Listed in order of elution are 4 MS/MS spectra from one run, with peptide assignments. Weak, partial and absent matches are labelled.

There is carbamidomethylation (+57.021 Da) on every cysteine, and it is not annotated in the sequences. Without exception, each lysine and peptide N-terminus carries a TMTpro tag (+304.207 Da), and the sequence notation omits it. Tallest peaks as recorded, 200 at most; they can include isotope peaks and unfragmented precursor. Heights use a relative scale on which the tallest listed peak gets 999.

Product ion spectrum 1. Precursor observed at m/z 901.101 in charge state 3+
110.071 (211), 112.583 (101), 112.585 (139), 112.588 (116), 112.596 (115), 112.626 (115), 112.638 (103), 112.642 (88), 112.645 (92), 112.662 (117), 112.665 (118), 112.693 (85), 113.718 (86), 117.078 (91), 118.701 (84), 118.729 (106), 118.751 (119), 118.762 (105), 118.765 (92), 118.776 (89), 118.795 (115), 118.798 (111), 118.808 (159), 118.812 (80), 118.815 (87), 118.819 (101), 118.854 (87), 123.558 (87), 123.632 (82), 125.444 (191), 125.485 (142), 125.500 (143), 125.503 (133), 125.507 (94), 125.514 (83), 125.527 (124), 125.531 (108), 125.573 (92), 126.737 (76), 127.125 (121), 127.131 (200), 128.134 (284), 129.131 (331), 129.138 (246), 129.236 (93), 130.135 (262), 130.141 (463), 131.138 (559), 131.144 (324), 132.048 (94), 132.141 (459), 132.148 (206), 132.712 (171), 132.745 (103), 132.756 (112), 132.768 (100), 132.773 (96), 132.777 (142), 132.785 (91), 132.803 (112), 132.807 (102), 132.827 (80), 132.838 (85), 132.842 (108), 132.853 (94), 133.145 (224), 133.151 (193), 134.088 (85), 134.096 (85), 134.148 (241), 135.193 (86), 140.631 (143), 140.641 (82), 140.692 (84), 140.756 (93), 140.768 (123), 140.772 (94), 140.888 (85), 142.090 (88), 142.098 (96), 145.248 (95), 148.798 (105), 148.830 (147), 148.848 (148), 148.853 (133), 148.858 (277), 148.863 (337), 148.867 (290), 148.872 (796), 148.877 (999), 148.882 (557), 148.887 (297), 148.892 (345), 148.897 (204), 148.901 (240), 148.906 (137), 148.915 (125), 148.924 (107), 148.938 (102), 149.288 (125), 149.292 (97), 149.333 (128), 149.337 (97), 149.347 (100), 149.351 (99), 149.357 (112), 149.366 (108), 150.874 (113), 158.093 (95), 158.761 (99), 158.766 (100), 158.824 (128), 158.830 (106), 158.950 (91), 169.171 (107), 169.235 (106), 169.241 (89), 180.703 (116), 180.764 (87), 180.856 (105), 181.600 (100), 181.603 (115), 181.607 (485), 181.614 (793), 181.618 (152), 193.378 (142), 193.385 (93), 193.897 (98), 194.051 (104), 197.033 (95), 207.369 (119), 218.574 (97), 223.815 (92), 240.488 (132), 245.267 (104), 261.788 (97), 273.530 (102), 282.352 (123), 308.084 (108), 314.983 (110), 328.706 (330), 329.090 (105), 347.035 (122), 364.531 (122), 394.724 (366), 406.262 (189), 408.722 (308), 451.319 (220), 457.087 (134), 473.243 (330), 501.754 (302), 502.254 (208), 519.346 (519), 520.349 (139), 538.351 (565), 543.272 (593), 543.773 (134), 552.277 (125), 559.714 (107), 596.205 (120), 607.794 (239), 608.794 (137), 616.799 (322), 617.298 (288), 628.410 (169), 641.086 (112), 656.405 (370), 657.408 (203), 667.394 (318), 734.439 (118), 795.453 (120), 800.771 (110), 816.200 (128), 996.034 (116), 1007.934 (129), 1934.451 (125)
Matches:
* TLHCEGTEINSDDEQESK picked at isotope +1 (0.75)
* TLHCEGTEIN(deam)SDDEQESK (0.20)
Either deamidation, or the instrument picked a heavier isotope.
Species: Homo sapiens
Neutral mass: 2700.281 Da (M+1 peak)
Matched peaks (first sequence):
y1 451.319
y2 538.351
y3 667.394
y4 795.453
b1 406.262
b2 519.346
b3 656.405
b3^2+ 328.706
b4^2+ 408.722
b5^2+ 473.243
b6^2+ 501.754
b7^2+ 552.277
b8^2+ 616.799
b7-H2O^2+ 543.272
b8-H2O^2+ 607.794
a3 628.410
imm. H 110.071
reporter ion 127.125
reporter ion 127.131
reporter ion 128.134
reporter ion 129.131
reporter ion 129.138
reporter ion 130.135
reporter ion 130.141
reporter ion 131.138
reporter ion 131.144
reporter ion 132.141
reporter ion 132.148
reporter ion 133.145
reporter ion 133.151
reporter ion 134.148
b6^2+ isotope 502.254
b2 isotope 520.349
b7-H2O^2+ isotope 543.773
b8^2+ isotope 617.298
b3 isotope 657.408

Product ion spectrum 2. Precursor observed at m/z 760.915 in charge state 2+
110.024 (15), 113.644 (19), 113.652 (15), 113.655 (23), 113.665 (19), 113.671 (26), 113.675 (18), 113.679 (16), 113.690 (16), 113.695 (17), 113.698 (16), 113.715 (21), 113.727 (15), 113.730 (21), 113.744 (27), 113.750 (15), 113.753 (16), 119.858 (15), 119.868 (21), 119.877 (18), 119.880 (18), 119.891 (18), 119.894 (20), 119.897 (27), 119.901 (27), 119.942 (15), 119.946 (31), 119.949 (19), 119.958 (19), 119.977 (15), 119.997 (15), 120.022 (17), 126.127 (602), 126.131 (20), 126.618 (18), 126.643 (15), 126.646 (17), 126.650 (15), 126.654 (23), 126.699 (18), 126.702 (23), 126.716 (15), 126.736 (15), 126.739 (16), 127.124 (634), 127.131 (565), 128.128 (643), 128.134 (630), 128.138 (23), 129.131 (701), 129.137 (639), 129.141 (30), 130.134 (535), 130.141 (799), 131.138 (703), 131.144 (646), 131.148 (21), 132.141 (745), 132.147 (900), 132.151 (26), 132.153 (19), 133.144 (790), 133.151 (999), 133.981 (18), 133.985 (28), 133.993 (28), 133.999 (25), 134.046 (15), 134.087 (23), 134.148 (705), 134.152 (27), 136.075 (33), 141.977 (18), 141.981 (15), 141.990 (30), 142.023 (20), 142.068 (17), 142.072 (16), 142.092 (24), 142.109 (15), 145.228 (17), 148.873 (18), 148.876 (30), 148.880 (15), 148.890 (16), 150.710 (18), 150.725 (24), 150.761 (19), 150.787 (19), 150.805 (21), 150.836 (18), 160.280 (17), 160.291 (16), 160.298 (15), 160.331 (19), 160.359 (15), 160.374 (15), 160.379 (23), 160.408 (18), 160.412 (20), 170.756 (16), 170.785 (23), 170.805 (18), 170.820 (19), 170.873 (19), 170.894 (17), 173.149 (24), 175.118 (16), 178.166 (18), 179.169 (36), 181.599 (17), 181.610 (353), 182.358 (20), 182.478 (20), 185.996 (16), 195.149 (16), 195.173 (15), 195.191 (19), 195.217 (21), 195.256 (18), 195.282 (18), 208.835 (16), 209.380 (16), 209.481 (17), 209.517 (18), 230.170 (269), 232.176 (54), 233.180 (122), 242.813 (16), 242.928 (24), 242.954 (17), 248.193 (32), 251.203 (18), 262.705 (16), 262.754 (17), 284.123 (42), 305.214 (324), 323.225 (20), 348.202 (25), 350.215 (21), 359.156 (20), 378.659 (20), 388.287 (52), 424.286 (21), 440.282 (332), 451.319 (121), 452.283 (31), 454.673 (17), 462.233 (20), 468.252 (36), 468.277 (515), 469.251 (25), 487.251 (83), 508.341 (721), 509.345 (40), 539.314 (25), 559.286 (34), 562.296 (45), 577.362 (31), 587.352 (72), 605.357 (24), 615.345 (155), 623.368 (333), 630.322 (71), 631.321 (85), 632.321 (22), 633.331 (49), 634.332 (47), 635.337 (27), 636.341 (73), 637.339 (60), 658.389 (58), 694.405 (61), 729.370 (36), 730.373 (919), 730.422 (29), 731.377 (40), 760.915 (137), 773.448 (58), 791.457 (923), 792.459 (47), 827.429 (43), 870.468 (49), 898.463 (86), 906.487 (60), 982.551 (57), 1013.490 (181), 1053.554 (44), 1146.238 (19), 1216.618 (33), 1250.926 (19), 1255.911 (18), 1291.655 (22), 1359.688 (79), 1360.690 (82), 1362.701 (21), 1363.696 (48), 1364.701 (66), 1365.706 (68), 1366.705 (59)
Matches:
* YFDPAN(deam)GK (0.99)
Modified residues: deamidation on N6
Monoisotopic mass: 1519.8168 Da
Species: Homo sapiens
Neutral mass: 1519.815 Da
Matched peaks:
y1 451.319
y2 508.341
y3 623.368
y4 694.405
y5 791.457
y6 906.487
y7 1053.554
b1 468.277
b2 615.345
b3 730.373
b4 827.429
b5 898.463
b6 1013.490
y3-H2O 605.357
a1 440.282
a2 587.352
a5 870.468
precursor^2+ 760.915
int DPA 284.123
imm. Y 136.075
whole tag 305.214
reporter ion 126.127
reporter ion 126.131
reporter ion 127.124
reporter ion 127.131
reporter ion 128.128
reporter ion 128.134
reporter ion 128.138
reporter ion 129.131
reporter ion 129.137
reporter ion 129.141
reporter ion 130.134
reporter ion 130.141
reporter ion 131.138
reporter ion 131.144
reporter ion 131.148
reporter ion 132.141
reporter ion 132.147
reporter ion 132.151
reporter ion 132.153
reporter ion 133.144
reporter ion 133.151
reporter ion 134.148
reporter ion 134.152
y2 isotope 509.345
b3 isotope 731.377
y5 isotope 792.459

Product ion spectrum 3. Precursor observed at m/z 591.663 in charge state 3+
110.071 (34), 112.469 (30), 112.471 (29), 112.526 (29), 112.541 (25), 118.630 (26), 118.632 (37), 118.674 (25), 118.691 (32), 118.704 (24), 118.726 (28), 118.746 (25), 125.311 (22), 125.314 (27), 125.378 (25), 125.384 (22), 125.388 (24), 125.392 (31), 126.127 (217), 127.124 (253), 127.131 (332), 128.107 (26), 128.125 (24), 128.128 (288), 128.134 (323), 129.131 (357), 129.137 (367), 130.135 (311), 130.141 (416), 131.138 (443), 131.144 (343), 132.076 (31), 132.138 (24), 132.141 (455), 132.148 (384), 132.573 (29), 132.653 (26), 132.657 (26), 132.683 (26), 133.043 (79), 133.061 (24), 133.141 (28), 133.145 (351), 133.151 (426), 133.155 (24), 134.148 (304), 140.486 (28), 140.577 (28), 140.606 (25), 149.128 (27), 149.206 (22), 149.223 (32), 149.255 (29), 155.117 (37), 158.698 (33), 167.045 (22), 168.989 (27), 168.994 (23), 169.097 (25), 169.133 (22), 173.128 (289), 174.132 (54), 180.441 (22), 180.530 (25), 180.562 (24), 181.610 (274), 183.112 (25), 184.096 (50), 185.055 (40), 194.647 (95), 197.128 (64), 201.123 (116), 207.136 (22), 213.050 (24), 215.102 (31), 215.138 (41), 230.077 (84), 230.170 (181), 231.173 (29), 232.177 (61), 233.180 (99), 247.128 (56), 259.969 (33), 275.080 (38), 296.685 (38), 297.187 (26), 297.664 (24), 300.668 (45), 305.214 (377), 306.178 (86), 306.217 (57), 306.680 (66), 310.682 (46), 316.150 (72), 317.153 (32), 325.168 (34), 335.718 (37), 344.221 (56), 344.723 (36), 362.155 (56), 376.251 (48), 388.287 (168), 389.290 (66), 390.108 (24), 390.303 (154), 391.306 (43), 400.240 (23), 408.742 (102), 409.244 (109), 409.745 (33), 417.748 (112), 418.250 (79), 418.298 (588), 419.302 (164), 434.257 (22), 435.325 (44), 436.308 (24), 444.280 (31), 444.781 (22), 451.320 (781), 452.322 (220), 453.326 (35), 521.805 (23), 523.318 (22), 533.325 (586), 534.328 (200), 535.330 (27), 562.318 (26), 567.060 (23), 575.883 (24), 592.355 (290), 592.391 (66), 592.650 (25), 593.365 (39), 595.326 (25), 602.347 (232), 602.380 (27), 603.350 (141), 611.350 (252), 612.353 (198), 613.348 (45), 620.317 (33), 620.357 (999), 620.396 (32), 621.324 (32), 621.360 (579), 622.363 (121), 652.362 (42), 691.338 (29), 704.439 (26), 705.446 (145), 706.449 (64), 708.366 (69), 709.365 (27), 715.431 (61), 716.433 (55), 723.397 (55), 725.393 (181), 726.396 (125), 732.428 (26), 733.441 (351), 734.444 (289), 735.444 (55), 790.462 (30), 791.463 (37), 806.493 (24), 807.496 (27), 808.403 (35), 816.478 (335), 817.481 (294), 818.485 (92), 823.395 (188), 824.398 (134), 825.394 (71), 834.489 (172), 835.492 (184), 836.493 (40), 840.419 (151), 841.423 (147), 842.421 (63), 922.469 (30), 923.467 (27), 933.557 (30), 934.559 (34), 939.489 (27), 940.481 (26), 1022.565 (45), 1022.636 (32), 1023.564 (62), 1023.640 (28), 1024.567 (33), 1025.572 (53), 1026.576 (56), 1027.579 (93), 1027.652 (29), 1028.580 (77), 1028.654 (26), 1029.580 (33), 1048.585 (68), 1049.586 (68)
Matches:
* IN(deam)SITVDNCK (0.99)
Modified residues: deamidation on N2
Monoisotopic mass: 1771.9635 Da
Species: Homo sapiens
Neutral mass: 1771.967 Da
Matched peaks:
y1 451.320
y2 611.350
y2^2+ 306.178
y3 725.393
y4 840.419
y5 939.489
b1 418.298
b2 533.325
b3 620.357
b4 733.441
b5 834.489
b6 933.557
b7 1048.585
y2-NH3^2+ 297.664
y3-NH3 708.366
y4-NH3 823.395
y5-NH3 922.469
b3-H2O 602.347
b4-H2O 715.431
b5-H2O 816.478
a1 390.303
a4 705.446
a5 806.493
int SI-CO 173.128
int SI-H2O 183.112
int IT-H2O 197.128
int SI 201.123
int VD 215.102
int IT 215.138
int DN 230.077
int NC 275.080
int N(deam)SI 316.150
int DNC 390.108
imm. C(cam) 133.043
whole tag 305.214
reporter ion 126.127
reporter ion 127.124
reporter ion 127.131
reporter ion 128.125
reporter ion 128.128
reporter ion 128.134
reporter ion 129.131
reporter ion 129.137
reporter ion 130.135
reporter ion 130.141
reporter ion 131.138
reporter ion 131.144
reporter ion 132.138
reporter ion 132.141
reporter ion 132.148
reporter ion 133.141
reporter ion 133.145
reporter ion 133.151
reporter ion 133.155
reporter ion 134.148
int SI-CO isotope 174.132
whole tag isotope 306.217
y2^2+ isotope 306.680
int N(deam)SI isotope 317.153
a1 isotope 391.306
b1 isotope 419.302
y1 isotope 452.322
y1 2nd isotope 453.326
b2 isotope 534.328
b2 2nd isotope 535.330
b3-H2O isotope 603.350
y2 isotope 612.353
b3 isotope 621.360
b3 2nd isotope 622.363
a4 isotope 706.449
y3-NH3 isotope 709.365
b4-H2O isotope 716.433
y3 isotope 726.396
b4 isotope 734.444
b4 2nd isotope 735.444
b5-H2O isotope 817.481
b5-H2O 2nd isotope 818.485
y4-NH3 isotope 824.398
y4-NH3 2nd isotope 825.394
b5 isotope 835.492
b5 2nd isotope 836.493
y4 isotope 841.423
y4 2nd isotope 842.421
y5-NH3 isotope 923.467
b6 isotope 934.559
b7 isotope 1049.586

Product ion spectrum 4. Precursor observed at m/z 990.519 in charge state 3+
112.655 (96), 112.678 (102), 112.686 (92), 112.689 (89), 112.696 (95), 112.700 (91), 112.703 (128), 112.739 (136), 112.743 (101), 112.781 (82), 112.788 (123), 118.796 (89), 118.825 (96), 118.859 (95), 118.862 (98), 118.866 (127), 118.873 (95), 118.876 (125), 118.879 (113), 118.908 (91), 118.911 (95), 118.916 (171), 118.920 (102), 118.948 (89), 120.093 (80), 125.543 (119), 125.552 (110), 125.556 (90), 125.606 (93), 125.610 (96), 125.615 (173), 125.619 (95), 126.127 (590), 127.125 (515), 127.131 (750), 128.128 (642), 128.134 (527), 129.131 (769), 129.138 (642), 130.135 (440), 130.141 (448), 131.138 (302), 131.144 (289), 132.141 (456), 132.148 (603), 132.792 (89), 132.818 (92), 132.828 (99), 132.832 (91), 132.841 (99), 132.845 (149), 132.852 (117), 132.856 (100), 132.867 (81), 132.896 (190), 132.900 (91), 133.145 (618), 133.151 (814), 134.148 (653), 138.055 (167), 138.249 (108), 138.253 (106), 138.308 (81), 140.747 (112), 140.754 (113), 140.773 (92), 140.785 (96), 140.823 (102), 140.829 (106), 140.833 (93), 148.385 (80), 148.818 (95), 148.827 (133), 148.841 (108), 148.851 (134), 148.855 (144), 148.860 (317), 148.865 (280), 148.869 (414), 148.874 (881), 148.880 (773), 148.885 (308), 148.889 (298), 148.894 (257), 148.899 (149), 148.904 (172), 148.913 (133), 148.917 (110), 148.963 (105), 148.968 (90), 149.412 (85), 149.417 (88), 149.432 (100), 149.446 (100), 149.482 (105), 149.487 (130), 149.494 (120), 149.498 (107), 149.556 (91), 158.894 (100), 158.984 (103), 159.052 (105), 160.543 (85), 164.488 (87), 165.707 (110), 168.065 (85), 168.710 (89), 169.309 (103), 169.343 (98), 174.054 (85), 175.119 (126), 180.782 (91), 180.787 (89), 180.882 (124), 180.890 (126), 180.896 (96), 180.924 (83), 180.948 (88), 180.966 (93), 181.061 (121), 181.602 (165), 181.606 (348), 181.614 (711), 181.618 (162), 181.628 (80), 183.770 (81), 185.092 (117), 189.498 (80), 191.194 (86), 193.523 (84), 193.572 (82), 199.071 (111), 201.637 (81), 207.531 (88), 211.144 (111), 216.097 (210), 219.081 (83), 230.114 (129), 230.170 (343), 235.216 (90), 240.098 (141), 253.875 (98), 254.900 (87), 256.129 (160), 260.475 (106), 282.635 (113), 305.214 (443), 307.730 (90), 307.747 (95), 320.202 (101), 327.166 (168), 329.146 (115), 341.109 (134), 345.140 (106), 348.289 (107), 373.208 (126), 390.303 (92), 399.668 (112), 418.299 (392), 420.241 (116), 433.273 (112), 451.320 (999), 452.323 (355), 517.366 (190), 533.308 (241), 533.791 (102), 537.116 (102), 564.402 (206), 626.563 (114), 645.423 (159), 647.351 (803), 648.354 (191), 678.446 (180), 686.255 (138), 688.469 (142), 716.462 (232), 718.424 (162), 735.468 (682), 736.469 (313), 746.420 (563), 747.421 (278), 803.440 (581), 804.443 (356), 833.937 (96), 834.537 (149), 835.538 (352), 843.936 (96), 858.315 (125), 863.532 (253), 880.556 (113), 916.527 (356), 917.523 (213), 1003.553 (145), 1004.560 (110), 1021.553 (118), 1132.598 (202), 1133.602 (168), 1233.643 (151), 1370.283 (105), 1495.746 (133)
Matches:
* PMNVGLSETQNGGMSQEAVGNIK (0.99)
Modified residues: only the fixed ones
Monoisotopic mass: 2968.5243 Da
Species: Homo sapiens
Neutral mass: 2968.535 Da
Matched peaks:
y1 451.320
y2 564.402
y3 678.446
y4 735.468
y5 834.537
b2 533.308
b3 647.351
b4 746.420
b5 803.440
b6 916.527
b7 1003.553
b8 1132.598
b9 1233.643
a4 718.424
int QEA 329.146
int SQE 345.140
whole tag 305.214
reporter ion 126.127
reporter ion 127.125
reporter ion 127.131
reporter ion 128.128
reporter ion 128.134
reporter ion 129.131
reporter ion 129.138
reporter ion 130.135
reporter ion 130.141
reporter ion 131.138
reporter ion 131.144
reporter ion 132.141
reporter ion 132.148
reporter ion 133.145
reporter ion 133.151
reporter ion 134.148
y1 isotope 452.323
b3 isotope 648.354
y4 isotope 736.469
b4 isotope 747.421
b5 isotope 804.443
b6 isotope 917.523
b7 isotope 1004.560
b8 isotope 1133.602

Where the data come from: Organism(s): Homo sapiens. Urea lysis, reduction and alkylation, chloroform-methanol precipitation, LysC/trypsin digestion, TMT labelling, basic pH reversed-phase fractionation (96 concatenated to 24, 12 analysed), LC-MS/MS on Orbitrap Eclipse. The peptides result from digestion with trypsin. The mass spectrometer used was Orbitrap Eclipse, with HCD as the fragmentation method.